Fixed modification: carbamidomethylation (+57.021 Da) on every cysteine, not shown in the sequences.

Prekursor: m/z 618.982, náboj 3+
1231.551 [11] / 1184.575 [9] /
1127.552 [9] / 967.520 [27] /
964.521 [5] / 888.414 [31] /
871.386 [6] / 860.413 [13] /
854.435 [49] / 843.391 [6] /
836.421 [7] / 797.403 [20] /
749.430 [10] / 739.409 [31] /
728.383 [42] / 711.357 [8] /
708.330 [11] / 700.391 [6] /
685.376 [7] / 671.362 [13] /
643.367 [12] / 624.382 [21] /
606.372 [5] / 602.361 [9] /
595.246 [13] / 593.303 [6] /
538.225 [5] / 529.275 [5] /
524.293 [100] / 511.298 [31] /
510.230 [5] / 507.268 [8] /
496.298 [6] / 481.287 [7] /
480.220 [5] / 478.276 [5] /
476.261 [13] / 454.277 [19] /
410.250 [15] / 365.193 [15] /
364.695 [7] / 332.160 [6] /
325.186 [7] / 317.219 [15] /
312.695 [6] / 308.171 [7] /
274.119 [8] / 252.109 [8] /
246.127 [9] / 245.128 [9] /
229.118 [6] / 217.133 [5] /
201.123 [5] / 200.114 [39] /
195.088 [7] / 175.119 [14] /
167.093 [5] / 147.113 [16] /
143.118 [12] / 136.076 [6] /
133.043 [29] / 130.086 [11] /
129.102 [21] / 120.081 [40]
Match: (+43.01)-RPLNFGCLDDIGHGIK
P(correct): 99%
Not ruled out: none found
PTMs: carbamylation on the N-terminus
Molecular formula: C80H127N25O24S
Intensity explained: 78%
Bonds covered: 13 of 15
Taxon: Homo sapiens
Fragment ions:
* 147.113 = y1
* 317.219 = y3
* 454.277 = y4
* 511.298 = y5
* 624.382 = y6
* 312.695 = y6^2
* 739.409 = y7
* 854.435 = y8
* 967.520 = y9
* 1127.552 = y10
* 1184.575 = y11
* 200.114 = b1
* 410.250 = b3
* 524.293 = b4
* 671.362 = b5
* 728.383 = b6
* 364.695 = b6^2
* 888.414 = b7
* 1231.551 = b10
* 129.102 = y1-18
* 130.086 = y1-17
* 836.421 = y8-18
* 507.268 = b4-17
* 711.357 = b6-17
* 871.386 = b7-17
* 496.298 = a4
* 643.367 = a5
* 700.391 = a6
* 860.413 = a7
* 167.093 = internal GH-28
* 195.088 = internal GH
* 201.123 = internal LD-28
* 229.118 = internal LD
* 252.109 = internal GHG
* 308.171 = internal IGH
* 325.186 = internal PLN
* 365.193 = internal IGHG
* 529.275 = internal PLNFG
* 120.081 = imm(F)
* 133.043 = imm(C(cam))

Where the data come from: The sample originates from Homo sapiens. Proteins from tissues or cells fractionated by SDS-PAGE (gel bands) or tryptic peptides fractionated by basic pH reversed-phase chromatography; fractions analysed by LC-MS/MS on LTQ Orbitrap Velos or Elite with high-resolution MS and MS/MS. Recorded for this sample: clinical group: histologically normal; time: adult; material: natural killer cells; extract: basic reversed-phase peptide fractionation; method: basic reversed-phase fractionation, LTQ Orbitrap Elite; fraction: 16. Peptides were produced with trypsin as the protease. How were the ions fragmented? By HCD.